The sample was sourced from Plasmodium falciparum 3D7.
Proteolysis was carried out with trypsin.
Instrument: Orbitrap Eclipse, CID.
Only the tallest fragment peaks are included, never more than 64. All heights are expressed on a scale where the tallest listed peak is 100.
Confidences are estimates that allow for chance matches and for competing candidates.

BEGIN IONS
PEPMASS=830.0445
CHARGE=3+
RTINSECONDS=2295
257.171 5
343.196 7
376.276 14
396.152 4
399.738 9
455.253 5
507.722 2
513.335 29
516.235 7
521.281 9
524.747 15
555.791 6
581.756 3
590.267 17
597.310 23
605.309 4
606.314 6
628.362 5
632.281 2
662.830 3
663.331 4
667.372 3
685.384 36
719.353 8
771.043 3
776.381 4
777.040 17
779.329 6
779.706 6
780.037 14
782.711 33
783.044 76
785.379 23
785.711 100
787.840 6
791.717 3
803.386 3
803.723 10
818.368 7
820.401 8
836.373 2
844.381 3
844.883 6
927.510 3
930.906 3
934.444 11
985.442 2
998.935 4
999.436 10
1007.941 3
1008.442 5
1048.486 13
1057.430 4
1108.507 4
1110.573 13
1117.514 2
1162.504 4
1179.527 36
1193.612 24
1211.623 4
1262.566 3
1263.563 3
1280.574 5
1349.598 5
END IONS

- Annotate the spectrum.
  m/z 376.276: y1 +K[TMT6plex]
m/z 513.335: y2 +H
m/z 257.171: y2++
m/z 628.362: y3 +D
m/z 685.384: y4 +G
m/z 343.196: y4++
m/z 399.738: y5++ +I
m/z 927.510: y6 +E
m/z 521.281: y7++ +N
m/z 999.436: y15++
m/z 605.309: b4
m/z 719.353: b5 +N
m/z 820.401: b6 +T
m/z 934.444: b7 +N
m/z 1048.486: b8 +N
m/z 1179.527: b9 +M
m/z 1280.574: b10 +T
m/z 667.372: y4-H2O
m/z 455.253: y6-H2O++
m/z 1110.573: y8-H3PO4
m/z 555.791: y8-H3PO4++
m/z 1211.623: y9-H3PO4
m/z 606.314: y9-H3PO4++
m/z 1162.504: b9-NH3
m/z 1262.566: b10-H2O
m/z 1349.598: b11-H3PO4
m/z 1007.941: b17-H3PO4++
m/z 1008.442: b17-H3PO4++ 13C
m/z 1263.563: b10-H2O 13C

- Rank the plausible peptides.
  1. [TMT6plex]-SSSNNTNNMTS[Phospho]NEIGDHK[TMT6plex] (confidence 0.99)

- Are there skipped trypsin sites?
  No missed cleavages.

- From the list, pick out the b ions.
  b4, b5, b6, b7, b8, b9 and b10.

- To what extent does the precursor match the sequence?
  Against the calculated m/z of 830.0440, the error is +0.6 ppm.

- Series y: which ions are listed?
  y1, y2, y3, y4, y5, y6, y7 and y15.